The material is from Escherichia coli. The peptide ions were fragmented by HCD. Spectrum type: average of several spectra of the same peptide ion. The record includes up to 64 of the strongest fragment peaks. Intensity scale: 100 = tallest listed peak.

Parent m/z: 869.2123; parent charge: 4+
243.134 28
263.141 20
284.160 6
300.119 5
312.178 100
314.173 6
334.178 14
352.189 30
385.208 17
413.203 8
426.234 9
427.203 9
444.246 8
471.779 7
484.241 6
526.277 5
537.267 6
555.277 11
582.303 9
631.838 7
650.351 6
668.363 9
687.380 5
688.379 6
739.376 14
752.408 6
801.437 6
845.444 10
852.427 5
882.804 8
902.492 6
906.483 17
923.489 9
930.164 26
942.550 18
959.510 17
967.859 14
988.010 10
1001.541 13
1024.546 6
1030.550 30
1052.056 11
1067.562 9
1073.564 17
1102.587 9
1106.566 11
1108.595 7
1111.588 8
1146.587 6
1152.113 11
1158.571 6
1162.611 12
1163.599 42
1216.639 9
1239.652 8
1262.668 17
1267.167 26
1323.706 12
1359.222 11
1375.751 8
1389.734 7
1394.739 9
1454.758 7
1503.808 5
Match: AALESTLAAITESLKEGDAVQLVGFGTFKVN[Deamidated]HR (high, 99%)
Explained intensity: 69% | From protein: DNA-binding protein HU-alpha (hupA, P0ACF0) | Taxon: Escherichia coli
Fragment annotation:
| m/z | ion |
|---|---|
| 312.178 | y2 |
| 427.203 | y3 |
| 526.277 | y4 |
| 801.437 | y6 |
| 902.492 | y7 |
| 959.510 | y8 |
| 1106.566 | y9 |
| 1163.599 | y10 |
| 582.303 | y10^2 |
| 1262.668 | y11 |
| 631.838 | y11^2 |
| 1375.751 | y12 |
| 688.379 | y12^2 |
| 1503.808 | y13 |
| 752.408 | y13^2 |
| 923.489 | y17^2 |
| 988.010 | y18^2 |
| 1052.056 | y19^2 |
| 1108.595 | y20^2 |
| 1152.113 | y21^2 |
| 1216.639 | y22^2 |
| 1267.167 | y23^2 |
| 1323.706 | y24^2 |
| 882.804 | y24^3 |
| 1359.222 | y25^2 |
| 906.483 | y25^3 |
| 1394.739 | y26^2 |
| 930.164 | y26^3 |
| 967.859 | y27^3 |
| 1001.541 | y28^3 |
| 1030.550 | y29^3 |
| 1073.564 | y30^3 |
| 385.208 | b4 |
| 555.277 | b6-H2O |
| 668.363 | b7-H2O |
| 243.134 | internal-LE |
| 314.173 | internal-ALE |